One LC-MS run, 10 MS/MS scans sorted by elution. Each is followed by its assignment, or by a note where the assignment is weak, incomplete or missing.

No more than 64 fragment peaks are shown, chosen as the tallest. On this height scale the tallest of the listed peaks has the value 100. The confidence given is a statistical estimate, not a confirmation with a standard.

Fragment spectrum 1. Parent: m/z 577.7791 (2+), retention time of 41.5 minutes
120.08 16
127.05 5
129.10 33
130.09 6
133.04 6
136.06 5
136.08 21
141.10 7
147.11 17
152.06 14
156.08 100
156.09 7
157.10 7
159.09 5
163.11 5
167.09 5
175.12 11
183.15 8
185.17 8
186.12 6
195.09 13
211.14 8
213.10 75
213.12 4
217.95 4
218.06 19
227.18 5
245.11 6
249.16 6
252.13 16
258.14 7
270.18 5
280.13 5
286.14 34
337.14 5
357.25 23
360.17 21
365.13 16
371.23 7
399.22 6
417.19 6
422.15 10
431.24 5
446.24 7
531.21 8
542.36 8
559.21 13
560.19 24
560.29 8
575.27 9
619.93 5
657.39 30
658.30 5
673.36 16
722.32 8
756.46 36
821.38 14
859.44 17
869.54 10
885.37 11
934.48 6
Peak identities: {"y1": 175.12, "y4": 446.24, "y5": 575.27, "y6": 722.32, "y7": 885.37, "b2": 157.10, "b3": 270.18, "y7-CH4SO": 821.38, "a2": 129.10, "imm Y": 136.08}
Leading candidate: GVLYM[Oxidation]EGVDR
Chance of being right: 0.90
Close rivals: -
Chemical formula: C49H79N13O17S; Monoisotopic mass: 1153.5438 Da; Share of listed intensity explained: 15%; Backbone bonds with an ion: 6 of 9; Observed mass: 1153.544 Da

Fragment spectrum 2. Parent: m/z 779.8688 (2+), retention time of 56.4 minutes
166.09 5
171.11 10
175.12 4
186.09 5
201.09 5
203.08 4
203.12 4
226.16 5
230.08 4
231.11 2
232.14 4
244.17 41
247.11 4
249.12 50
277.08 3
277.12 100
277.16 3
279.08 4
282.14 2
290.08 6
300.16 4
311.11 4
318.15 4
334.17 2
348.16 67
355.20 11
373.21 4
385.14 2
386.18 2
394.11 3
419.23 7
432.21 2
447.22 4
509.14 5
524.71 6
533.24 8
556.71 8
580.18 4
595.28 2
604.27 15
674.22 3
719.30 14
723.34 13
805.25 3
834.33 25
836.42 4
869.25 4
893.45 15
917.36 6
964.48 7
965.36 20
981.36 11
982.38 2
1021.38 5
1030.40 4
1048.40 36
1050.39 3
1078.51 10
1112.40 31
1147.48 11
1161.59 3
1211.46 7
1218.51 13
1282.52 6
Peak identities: {"y1": 175.12, "y2": 232.14, "y4": 432.21, "y5": 595.28, "y7": 723.34, "y8": 836.42, "y9": 893.45, "y9++": 447.22, "y10": 964.48, "y11": 1078.51, "b2": 171.11, "b3": 334.17, "y12-H2O++": 604.27}
Leading candidate: VAYM[Oxidation]NAGLGAYAEGR
Chance of being right: 0.90
Close rivals: -
Chemical formula: C67H103N19O22S; Monoisotopic mass: 1557.7246 Da; Share of listed intensity explained: 13%; Backbone bonds with an ion: 11 of 14; Observed mass: 1557.723 Da
Further peaks fit a co-eluting peptide: FEAVM[Oxidation]MDDAC[Carbamidomethyl]EPK, 2+, precursor 779.81. Ions: y2 244.17, b2 277.12, b3 348.16, y3 373.21, y4 533.24, y6 719.30, y7 834.33, y9 1112.40, y10 1211.46

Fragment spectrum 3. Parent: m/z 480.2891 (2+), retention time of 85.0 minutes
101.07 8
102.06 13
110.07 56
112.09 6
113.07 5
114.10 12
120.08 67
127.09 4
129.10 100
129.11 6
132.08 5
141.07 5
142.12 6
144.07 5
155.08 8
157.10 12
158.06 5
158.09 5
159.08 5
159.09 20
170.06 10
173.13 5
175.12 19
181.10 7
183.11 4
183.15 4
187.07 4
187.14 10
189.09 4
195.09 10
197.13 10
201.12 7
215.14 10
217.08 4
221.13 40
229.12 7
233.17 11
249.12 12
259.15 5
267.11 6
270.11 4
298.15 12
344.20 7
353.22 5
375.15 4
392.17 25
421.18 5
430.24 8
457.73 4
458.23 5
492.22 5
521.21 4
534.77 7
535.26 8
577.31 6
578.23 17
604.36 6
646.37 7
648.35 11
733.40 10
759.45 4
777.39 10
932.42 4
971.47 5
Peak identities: {"y1": 175.12, "y5": 646.37, "y6": 759.45, "b2": 201.12, "y1-NH3": 158.09, "b2-H2O": 183.11, "a2": 173.13, "imm Q": 101.07, "imm R-NH3": 112.09, "imm R": 129.11}
Leading candidate: LSIMLQVR
Chance of being right: 0.90
Close rivals: -
Chemical formula: C42H78N12O11S; Monoisotopic mass: 958.5634 Da; Share of listed intensity explained: 10%; Backbone bonds with an ion: 3 of 7; Observed mass: 958.564 Da

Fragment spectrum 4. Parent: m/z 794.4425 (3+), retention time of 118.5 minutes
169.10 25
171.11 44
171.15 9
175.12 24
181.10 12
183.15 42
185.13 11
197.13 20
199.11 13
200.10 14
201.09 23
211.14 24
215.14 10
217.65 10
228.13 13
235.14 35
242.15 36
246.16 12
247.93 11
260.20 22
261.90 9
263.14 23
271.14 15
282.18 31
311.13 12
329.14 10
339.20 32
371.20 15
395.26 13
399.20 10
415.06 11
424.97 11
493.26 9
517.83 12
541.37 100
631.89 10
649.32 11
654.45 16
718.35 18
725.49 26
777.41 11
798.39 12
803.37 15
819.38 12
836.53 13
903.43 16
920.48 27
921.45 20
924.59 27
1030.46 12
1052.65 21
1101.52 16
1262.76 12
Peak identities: {"y2": 260.20, "y5": 541.37, "y6": 654.45, "y7": 725.49, "y9": 924.59, "y10": 1052.65, "y12": 1262.76, "y12++": 631.89, "b2": 171.11, "b3": 242.15, "b4": 371.20, "y8-NH3": 836.53, "b8-NH3": 803.37, "b9-H2O": 903.43, "b11-H2O": 1101.52, "internal AQA": 271.14, "internal AIP": 282.18, "internal PIQ": 339.20, "internal IPAI": 395.26, "internal QAQA": 399.20}
Leading candidate: AVAEQGYTTPTPIQAQAIPAILK
Chance of being right: 0.90
Close rivals: -
Chemical formula: C108H177N27O33; Monoisotopic mass: 2380.3002 Da; Share of listed intensity explained: 48%; Backbone bonds with an ion: 10 of 22; Observed mass: 2380.306 Da

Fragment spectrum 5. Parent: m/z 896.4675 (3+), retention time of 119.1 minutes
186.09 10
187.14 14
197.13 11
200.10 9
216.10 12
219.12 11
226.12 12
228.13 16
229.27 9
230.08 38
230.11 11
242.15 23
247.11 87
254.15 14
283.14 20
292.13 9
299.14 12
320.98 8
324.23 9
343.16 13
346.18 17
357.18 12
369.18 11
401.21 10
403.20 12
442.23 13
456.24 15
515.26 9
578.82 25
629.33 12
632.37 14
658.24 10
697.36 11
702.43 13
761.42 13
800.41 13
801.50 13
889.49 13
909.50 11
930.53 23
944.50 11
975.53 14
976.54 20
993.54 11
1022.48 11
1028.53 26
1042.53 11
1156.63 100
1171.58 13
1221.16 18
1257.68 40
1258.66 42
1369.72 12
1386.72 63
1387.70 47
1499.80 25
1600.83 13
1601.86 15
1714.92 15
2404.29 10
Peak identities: {"y6": 702.43, "y7": 801.50, "y8": 930.53, "y10": 1156.63, "y10++": 578.82, "y11": 1257.68, "y11++": 629.33, "y12": 1386.72, "y13": 1499.80, "y14": 1600.83, "y15": 1714.92, "y18++": 993.54, "y23++": 1221.16, "b2": 247.11, "b3": 346.18, "b4": 403.20, "y9-NH3": 1042.53, "y12-NH3": 1369.72, "b10-CH4SO": 909.50, "b12-NH3": 1171.58, "a2": 219.12, "internal AN": 186.09, "internal TN": 216.10, "internal VGA": 228.13, "internal GAI": 242.15, "internal GAID": 357.18}
Leading candidate: VM[Oxidation]VGAIDVATNTIETPEEVANTLRK
Chance of being right: 0.99
Close rivals: -
Chemical formula: C114H195N31O41S; Monoisotopic mass: 2686.3847 Da; Share of listed intensity explained: 54%; Backbone bonds with an ion: 13 of 24; Observed mass: 2686.381 Da

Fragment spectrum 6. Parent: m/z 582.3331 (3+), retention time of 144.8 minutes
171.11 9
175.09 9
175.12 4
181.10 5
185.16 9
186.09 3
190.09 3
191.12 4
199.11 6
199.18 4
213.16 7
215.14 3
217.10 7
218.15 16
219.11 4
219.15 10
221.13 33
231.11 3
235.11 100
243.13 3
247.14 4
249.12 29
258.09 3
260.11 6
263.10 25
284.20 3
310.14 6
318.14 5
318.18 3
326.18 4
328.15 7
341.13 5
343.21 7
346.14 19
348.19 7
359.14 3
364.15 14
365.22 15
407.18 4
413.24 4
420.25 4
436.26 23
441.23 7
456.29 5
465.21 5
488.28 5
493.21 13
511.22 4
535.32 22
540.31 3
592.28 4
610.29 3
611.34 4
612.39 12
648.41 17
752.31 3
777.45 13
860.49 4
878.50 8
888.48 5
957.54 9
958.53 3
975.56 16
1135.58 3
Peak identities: {"y1": 175.12, "y3": 343.21, "y4": 456.29, "y6": 612.39, "y3-NH3": 326.18, "a2": 199.18}
Leading candidate: ILTTDTLFDLGVLPAR
Chance of being right: 0.90
Close rivals: -
Chemical formula: C80H133N19O24; Monoisotopic mass: 1743.9771 Da; Share of listed intensity explained: 6%; Backbone bonds with an ion: 4 of 15; Observed mass: 1743.977 Da

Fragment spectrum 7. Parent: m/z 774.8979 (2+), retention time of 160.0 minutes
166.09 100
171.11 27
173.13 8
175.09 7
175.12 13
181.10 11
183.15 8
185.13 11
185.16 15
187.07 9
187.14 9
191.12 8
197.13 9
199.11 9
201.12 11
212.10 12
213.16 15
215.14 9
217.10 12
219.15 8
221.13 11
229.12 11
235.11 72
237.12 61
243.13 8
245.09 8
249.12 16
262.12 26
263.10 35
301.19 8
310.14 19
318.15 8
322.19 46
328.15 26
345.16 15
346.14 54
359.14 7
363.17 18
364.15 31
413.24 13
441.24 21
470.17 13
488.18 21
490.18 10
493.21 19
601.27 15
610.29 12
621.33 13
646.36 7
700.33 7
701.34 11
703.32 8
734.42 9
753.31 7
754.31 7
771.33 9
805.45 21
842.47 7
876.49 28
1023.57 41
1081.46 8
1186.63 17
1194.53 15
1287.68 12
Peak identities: {"y1": 175.12, "y2": 322.19, "y5": 621.33, "y6": 734.42, "y7": 805.45, "y8": 876.49, "y9": 1023.57, "y10": 1186.63, "y11": 1287.68, "b2": 262.12, "b3": 363.17, "b2-NH3": 245.09, "b3-H2O": 345.16, "b3-NH3": 346.14, "internal LLAD": 413.24}
Leading candidate: FNTYFAALLADFR
Chance of being right: 0.99
Close rivals: -
Chemical formula: C75H105N17O19; Monoisotopic mass: 1547.7773 Da; Share of listed intensity explained: 29%; Backbone bonds with an ion: 9 of 12; Observed mass: 1547.781 Da

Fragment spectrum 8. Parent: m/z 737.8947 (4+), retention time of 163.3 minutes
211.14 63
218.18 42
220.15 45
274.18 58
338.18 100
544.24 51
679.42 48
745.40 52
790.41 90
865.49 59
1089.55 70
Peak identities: {"y6": 790.41, "y9": 1089.55, "b2": 211.14, "b6": 679.42, "b7": 865.49}
Leading candidate: LPQVLQWLGAQDAAGTPIDALC[Carbamidomethyl]LQELK
Chance of being right: 0.60
Close rivals: other 0.40
Observed mass: 2947.550 Da

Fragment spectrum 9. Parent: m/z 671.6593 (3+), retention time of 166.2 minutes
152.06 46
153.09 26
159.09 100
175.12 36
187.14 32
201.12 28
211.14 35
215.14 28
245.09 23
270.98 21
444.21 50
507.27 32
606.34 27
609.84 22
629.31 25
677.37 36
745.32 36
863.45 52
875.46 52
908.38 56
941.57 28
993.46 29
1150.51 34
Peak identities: {"y1": 175.12, "y4": 507.27, "y5": 606.34, "y6": 677.37, "y7": 863.45, "b6": 745.32, "b7": 908.38, "b9": 1150.51, "imm W": 159.09}
Leading candidate: RDDWTAYLEWAVNAFR
Chance of being right: 0.90
Close rivals: -
Chemical formula: C93H129N25O26; Monoisotopic mass: 2011.9541 Da; Share of listed intensity explained: 48%; Backbone bonds with an ion: 7 of 15; Observed mass: 2011.956 Da

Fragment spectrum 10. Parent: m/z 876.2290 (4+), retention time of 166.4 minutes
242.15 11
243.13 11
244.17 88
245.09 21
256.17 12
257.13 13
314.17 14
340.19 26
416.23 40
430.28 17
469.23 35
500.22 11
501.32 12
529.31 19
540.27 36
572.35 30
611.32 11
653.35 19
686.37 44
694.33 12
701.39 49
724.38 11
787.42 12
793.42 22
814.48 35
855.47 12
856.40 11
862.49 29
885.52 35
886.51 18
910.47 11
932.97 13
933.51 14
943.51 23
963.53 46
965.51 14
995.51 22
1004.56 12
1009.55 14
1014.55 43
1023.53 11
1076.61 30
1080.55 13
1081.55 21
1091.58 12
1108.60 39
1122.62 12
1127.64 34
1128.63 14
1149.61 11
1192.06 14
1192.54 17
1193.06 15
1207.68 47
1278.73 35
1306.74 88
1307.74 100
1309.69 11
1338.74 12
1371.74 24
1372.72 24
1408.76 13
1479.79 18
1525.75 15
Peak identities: {"y4": 430.28, "y5": 501.32, "y6": 572.35, "y7": 701.39, "y8": 814.48, "y9": 885.52, "y10": 1014.55, "y11": 1127.64, "y13": 1371.74, "y13++": 686.37, "b9": 995.51, "b10": 1108.60, "b11": 1207.68, "b12": 1306.74, "y17-H2O++": 855.47, "b8-H2O": 862.49, "b10-NH3": 1091.58, "internal AIA": 256.17, "internal IEA": 314.17, "internal PEI": 340.19, "internal PEIE": 469.23, "internal PEIEA": 540.27, "internal PEIEAI": 653.35, "b12 13C": 1307.74}
Leading candidate: ALIEAERPDLVVPEIEAIATPM[Oxidation]LEALEAAGVVR
Chance of being right: 0.90
Close rivals: -
Chemical formula: C155H261N39O50S; Monoisotopic mass: 3500.8800 Da; Share of listed intensity explained: 52%; Backbone bonds with an ion: 13 of 32; Observed mass: 3500.887 Da

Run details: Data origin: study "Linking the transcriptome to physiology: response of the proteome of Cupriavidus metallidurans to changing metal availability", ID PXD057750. Organism(s): Cupriavidus metallidurans CH34. Sample conditions: medium: Tris-buffered mineral salt medium with sodium gluconate. Peptides were produced with trypsin as the protease. Setup: Orbitrap Exploris 480, HCD.